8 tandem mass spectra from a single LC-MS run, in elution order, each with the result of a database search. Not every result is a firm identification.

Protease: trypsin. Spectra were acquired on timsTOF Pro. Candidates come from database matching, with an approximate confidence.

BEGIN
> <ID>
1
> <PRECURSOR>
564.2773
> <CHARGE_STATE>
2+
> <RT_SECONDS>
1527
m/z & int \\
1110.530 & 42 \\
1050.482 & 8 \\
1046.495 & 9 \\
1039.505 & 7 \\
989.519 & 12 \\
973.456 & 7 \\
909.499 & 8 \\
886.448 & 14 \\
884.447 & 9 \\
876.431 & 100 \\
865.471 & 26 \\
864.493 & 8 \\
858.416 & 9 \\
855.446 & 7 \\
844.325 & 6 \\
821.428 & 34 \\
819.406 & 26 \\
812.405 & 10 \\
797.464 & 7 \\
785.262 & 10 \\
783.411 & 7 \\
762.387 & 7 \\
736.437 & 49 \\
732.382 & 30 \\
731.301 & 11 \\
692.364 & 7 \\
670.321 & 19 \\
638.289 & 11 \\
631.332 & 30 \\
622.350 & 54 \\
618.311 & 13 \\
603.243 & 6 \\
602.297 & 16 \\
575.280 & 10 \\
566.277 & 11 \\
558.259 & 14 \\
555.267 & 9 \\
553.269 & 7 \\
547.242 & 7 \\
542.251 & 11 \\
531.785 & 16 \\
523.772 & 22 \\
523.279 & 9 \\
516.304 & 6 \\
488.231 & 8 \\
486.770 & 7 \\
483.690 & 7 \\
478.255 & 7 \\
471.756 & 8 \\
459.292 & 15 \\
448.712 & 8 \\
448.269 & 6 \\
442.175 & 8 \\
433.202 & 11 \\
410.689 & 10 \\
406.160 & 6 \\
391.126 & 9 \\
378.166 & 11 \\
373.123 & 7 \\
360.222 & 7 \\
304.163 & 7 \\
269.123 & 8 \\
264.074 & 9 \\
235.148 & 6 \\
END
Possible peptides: {"SYGSTDIVER isolated at M+1": "99%"}
Explained peaks: 304.163 = y2 | 516.304 = y4 | 555.267 = prec-NH3++ | 631.332 = y5 | 732.382 = y6 | 819.406 = y7 | 858.416 = y8-H2O | 876.431 = y8 | 1039.505 = y9

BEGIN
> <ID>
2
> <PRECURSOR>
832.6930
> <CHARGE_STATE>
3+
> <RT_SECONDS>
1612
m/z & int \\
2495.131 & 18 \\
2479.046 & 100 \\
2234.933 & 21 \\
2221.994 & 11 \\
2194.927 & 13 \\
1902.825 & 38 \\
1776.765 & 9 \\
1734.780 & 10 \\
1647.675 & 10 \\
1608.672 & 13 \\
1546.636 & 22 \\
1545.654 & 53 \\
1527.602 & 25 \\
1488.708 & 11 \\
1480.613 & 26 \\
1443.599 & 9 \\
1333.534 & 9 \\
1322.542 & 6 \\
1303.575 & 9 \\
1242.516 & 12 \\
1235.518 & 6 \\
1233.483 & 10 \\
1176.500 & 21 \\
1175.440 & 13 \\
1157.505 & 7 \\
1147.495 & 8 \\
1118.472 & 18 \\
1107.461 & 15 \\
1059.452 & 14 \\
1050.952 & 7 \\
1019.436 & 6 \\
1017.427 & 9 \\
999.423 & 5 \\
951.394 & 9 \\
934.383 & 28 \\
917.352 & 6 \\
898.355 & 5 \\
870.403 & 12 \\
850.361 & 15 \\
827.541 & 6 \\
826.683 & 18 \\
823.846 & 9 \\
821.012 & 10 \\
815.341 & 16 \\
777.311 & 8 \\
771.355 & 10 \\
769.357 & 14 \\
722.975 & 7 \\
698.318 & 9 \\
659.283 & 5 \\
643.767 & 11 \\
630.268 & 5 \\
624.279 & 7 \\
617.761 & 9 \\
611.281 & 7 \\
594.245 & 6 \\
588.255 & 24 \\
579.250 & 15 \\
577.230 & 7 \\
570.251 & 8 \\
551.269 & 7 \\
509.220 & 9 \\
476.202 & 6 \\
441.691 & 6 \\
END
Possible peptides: {"TYNTNQQTPDSAGTM(+15.99)TAMM(+31.99)TGVK": "20%", "TYNTNQQTPDSAGTM(+15.99)TAM(+31.99)MTGVK": "20%"}
Localization is not certain.
Explained peaks (best match): 509.220 = y9++ | 577.230 = b5-NH3 | 579.250 = y11-H2O++ | 588.255 = y11++ | 594.245 = b5 | 698.318 = y6 | 769.357 = y7 | 815.341 = y16-NH3++ | 823.846 = y16++ | 826.683 = prec-H2O+++ | 850.361 = b7 | 870.403 = y8 | 934.383 = b8-NH3 | 951.394 = b8 | 999.423 = y9-H2O | 1017.427 = y9 | 1050.952 = y20-NH3++ | 1059.452 = y20++ | 1107.461 = y21-H2O++ | 1118.472 = y10 | 1157.505 = y11-H2O | 1233.483 = b11-NH3 | 1303.575 = b12-H2O | 1545.654 = y15 | 1608.672 = b15-H2O | 1902.825 = y18

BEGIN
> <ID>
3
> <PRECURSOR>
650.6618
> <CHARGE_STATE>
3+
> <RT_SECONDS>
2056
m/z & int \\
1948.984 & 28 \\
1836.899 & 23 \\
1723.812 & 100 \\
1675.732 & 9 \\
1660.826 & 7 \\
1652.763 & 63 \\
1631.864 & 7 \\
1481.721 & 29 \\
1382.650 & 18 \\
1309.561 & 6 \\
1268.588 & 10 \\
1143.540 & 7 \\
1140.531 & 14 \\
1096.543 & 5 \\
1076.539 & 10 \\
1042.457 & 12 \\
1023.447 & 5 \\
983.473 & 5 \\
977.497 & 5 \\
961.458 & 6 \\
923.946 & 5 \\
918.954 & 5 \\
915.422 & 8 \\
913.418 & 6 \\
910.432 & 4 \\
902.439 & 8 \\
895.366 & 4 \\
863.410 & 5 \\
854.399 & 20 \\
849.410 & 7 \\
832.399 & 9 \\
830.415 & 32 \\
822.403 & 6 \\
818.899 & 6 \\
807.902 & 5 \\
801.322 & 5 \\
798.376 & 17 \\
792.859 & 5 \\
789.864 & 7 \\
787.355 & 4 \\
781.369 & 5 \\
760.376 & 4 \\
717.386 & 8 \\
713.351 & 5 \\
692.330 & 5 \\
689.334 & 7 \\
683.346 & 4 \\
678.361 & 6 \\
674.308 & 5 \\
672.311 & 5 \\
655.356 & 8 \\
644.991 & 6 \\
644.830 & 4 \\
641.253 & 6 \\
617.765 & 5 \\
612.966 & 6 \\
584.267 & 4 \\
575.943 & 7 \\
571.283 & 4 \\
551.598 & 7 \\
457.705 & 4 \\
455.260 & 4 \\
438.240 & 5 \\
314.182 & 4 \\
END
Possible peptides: {"LLAGNVNQVQGN(+0.98)GRM(+15.99)YAK": "80%"}
Explained peaks: 551.598 = y15+++ | 612.966 = y17+++ | 644.991 = prec-NH3+++ | 789.864 = y14-NH3++ | 798.376 = y14++ | 902.439 = b17++ | 910.432 = y17-NH3++ | 913.418 = y8 | 918.954 = y17++ | 1076.539 = y10-CH4SO | 1140.531 = y10 | 1268.588 = y11 | 1382.650 = y12 | 1481.721 = y13 | 1652.763 = y15 | 1723.812 = y16 | 1836.899 = y17

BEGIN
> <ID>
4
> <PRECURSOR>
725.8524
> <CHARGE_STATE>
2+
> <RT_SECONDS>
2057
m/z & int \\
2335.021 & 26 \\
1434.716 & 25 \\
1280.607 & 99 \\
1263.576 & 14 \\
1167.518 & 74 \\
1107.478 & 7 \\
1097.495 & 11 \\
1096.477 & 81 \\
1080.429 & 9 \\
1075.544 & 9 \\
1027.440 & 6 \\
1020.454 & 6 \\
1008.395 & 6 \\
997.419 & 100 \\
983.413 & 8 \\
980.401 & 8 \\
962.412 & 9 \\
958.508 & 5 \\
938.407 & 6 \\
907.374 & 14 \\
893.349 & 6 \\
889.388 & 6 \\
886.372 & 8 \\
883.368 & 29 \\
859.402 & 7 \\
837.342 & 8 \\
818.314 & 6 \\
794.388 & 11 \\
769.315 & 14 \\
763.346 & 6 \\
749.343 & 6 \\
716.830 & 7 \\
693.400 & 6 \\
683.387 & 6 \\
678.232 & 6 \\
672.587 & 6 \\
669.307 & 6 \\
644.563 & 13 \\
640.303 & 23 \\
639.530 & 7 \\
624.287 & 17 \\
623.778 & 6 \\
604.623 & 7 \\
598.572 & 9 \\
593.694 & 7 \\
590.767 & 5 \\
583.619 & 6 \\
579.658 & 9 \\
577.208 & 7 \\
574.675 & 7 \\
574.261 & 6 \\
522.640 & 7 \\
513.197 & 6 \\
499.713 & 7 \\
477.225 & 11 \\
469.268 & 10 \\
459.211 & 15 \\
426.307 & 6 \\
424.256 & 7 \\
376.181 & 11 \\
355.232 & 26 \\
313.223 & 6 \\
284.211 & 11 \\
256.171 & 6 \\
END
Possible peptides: {"AVLAVNNEYTNN(+0.98)K": "65%", "AVLAVNNEYTN(+0.98)NK": "35%"}
Localization is not certain.
Explained peaks (best match): 355.232 = b4 | 376.181 = y3 | 459.211 = y4-H2O | 477.225 = y4 | 640.303 = y5 | 794.388 = b8-NH3 | 883.368 = y7 | 980.401 = y8-NH3 | 997.419 = y8 | 1075.544 = b10 | 1096.477 = y9 | 1167.518 = y10 | 1263.576 = y11-NH3 | 1280.607 = y11

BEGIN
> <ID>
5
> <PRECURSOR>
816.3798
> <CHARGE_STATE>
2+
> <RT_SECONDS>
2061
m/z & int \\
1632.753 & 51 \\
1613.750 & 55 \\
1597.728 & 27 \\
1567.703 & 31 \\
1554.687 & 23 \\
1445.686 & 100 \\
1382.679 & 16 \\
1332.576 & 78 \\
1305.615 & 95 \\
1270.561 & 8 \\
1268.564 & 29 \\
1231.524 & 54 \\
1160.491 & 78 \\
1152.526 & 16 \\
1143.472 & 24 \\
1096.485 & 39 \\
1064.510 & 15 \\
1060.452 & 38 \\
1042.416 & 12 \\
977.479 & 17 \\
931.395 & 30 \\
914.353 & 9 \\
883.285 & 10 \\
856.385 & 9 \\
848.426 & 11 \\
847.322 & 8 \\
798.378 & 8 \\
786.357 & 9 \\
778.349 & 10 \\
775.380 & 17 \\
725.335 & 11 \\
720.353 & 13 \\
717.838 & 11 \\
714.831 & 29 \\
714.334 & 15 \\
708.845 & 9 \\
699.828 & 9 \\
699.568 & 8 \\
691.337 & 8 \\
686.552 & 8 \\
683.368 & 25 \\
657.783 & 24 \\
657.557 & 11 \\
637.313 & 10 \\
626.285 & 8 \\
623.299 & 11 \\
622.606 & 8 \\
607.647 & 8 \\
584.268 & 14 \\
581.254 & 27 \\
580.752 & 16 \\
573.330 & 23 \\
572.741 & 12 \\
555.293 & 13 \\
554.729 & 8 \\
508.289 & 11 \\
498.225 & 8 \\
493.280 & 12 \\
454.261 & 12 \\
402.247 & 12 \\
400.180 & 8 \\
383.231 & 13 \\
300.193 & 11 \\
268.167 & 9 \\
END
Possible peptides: {"SVITATQM(+31.99)METM(+15.99)IK": "45%", "SVITATQMM(+31.99)ETM(+15.99)IK": "40%"}
Localization is not certain.
Explained peaks (best match): 300.193 = b3 | 383.231 = b4-H2O | 454.261 = b5-H2O | 508.289 = y4 | 573.330 = b6 | 580.752 = y9++ | 637.313 = y5 | 657.783 = y11-H2O++ | 683.368 = b7-H2O | 714.334 = y12-H2O++ | 714.831 = y12-NH3++ | 914.353 = y7-NH3 | 931.395 = y7 | 1042.416 = y8-NH3 | 1143.472 = y9-NH3 | 1160.491 = y9 | 1231.524 = y10 | 1332.576 = y11 | 1445.686 = y12

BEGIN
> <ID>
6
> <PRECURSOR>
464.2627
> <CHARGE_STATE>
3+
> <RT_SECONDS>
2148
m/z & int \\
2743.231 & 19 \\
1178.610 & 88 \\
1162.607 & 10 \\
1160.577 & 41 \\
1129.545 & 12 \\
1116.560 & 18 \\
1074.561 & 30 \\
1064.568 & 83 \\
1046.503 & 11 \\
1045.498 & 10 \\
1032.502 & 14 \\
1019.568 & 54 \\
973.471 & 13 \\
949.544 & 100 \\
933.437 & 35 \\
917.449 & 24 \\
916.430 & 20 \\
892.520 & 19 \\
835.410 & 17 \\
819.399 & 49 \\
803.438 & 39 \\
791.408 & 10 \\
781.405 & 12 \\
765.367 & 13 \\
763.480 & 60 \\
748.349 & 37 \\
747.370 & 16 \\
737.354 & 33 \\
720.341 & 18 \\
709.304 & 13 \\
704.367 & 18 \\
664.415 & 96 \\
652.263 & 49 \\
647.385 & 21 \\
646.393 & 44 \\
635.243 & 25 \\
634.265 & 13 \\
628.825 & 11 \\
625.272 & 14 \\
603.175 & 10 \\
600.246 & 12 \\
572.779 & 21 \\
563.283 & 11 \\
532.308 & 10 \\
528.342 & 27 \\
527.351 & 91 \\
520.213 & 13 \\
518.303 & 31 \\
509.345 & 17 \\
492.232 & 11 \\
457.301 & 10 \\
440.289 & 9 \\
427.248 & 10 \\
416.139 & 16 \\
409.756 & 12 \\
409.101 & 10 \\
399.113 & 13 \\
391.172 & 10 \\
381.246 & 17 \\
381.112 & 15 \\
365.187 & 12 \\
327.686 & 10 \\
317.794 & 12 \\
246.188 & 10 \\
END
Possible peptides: {"VLNN(+0.98)GEVHPLAVK": "90%"}
Explained peaks: 381.246 = int PLAV | 416.139 = int NN(+0.98)GE | 527.351 = y5 | 647.385 = y6-NH3 | 664.415 = y6 | 763.480 = y7 | 892.520 = y8 | 949.544 = y9 | 1064.568 = y10 | 1074.561 = b10 | 1178.610 = y11

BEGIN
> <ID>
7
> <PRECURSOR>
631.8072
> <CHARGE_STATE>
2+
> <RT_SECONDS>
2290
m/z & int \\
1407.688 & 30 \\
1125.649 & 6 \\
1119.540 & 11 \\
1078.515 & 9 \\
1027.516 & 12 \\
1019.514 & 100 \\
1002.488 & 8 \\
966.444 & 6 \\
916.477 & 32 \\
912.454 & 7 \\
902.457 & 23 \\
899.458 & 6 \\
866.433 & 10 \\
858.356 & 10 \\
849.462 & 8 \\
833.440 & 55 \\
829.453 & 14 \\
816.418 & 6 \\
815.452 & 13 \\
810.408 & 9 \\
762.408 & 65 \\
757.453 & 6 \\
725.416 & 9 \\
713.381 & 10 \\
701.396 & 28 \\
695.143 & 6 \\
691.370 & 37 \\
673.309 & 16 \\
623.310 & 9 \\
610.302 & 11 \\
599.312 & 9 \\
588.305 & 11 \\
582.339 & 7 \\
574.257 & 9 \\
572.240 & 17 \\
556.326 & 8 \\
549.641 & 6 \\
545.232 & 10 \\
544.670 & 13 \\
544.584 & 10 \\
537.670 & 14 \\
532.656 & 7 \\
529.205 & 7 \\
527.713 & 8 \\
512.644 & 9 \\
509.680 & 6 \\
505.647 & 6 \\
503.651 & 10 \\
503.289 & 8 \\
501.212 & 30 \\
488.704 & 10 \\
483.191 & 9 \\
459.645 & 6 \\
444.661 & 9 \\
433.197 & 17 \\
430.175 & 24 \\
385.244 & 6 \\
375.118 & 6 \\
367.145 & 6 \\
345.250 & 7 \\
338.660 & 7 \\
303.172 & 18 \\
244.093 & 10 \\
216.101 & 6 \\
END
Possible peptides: {"(+57.02)-DAWAATSVTQR": "70%"}
Explained peaks: 216.101 = a2 | 244.093 = b2 | 303.172 = y2 | 430.175 = b3 | 483.191 = b4-H2O | 501.212 = b4 | 503.289 = y4 | 572.240 = b5 | 691.370 = y6 | 762.408 = y7 | 815.452 = y8-H2O | 816.418 = y8-NH3 | 833.440 = y8 | 1002.488 = y9-NH3 | 1019.514 = y9

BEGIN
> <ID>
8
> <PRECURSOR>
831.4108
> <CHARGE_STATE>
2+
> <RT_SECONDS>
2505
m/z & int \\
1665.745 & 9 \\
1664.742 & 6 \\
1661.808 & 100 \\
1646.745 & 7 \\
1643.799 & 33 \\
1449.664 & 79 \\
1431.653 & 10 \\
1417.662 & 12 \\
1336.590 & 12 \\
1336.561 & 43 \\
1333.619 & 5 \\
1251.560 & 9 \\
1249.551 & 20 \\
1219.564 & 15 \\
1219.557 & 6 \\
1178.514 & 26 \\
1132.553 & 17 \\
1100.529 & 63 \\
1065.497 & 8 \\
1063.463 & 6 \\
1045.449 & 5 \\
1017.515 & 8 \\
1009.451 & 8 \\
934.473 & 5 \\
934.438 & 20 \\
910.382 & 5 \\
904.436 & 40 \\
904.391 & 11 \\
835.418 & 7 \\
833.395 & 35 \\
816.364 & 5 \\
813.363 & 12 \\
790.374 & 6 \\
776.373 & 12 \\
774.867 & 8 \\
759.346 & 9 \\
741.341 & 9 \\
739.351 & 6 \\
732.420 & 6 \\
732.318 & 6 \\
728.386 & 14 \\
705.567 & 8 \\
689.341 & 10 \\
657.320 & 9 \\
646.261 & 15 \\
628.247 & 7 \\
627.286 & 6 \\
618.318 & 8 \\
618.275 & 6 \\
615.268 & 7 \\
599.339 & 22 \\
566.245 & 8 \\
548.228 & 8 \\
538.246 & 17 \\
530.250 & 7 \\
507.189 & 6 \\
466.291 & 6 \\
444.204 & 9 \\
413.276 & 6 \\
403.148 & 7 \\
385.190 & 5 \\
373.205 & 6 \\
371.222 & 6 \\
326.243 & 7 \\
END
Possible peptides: {"IVISADETGSAE(+57.02)DVAK": "40%", "IVISADETGSAED(+57.02)VAK": "30%"}
Localization is not certain.
Explained peaks (best match): 326.243 = b3 | 403.148 = int SADE | 413.276 = b4 | 599.339 = b6 | 618.318 = y5 | 689.341 = y6 | 728.386 = b7 | 759.346 = y7-NH3 | 774.867 = y15++ | 776.373 = y7 | 816.364 = y8-NH3 | 833.395 = y8 | 934.438 = y9 | 1178.514 = y11 | 1249.551 = y12 | 1336.590 = y13 | 1431.653 = y14-H2O | 1449.664 = y14 | 1661.808 = prec